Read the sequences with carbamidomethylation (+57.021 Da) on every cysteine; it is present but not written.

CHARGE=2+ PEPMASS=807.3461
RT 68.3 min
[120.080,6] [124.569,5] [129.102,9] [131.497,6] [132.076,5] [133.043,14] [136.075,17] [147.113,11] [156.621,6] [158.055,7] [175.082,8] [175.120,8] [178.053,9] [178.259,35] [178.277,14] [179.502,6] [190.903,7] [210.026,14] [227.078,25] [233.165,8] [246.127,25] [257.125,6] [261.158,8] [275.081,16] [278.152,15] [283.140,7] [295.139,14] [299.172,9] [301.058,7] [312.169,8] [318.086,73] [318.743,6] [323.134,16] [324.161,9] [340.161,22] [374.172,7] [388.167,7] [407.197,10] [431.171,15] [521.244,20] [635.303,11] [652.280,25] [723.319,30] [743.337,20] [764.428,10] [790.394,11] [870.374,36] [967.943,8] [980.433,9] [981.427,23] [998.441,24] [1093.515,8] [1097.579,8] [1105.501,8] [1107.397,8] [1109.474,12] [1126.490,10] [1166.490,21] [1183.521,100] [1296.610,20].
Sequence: [Carbamyl]-NCIGQQFAMNEMK
Match confidence: 90%
Modifications: carbamylation on the N-terminus
Molecular formula: C65H104N20O22S3
Calculated monoisotopic mass: 1612.6796 Da
Mass error: -1.2 ppm
Organism: Mus musculus
Precursor neutral mass: 1612.678 Da
Stretches of unproven order: none
Fragment matches: Imm-F 120.080, y1-H2O 129.102, Imm-C(cam) 133.043, y1 147.113, b1 158.055, internal QQ 257.125, y2 278.152, internal IGQ 299.172, b2-NH3 301.058, b2 318.086, y3 407.197, b3 431.171, y4 521.244, y5 652.280, y6 723.319, y7 870.374, y8-H2O 980.433, y8-NH3 981.427, y8 998.441, y9-NH3 1109.474, y9 1126.490, y10-NH3 1166.490, y10 1183.521, y11 1296.610

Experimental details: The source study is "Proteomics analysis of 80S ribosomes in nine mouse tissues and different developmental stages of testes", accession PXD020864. Sample organism: Mus musculus. Experimental condition: material: kidney; time: adult; extract: 80S ribosome (monosome) proteins. Proteolytic enzyme: trypsin. Instrument: Orbitrap Fusion Lumos; fragmentation: HCD.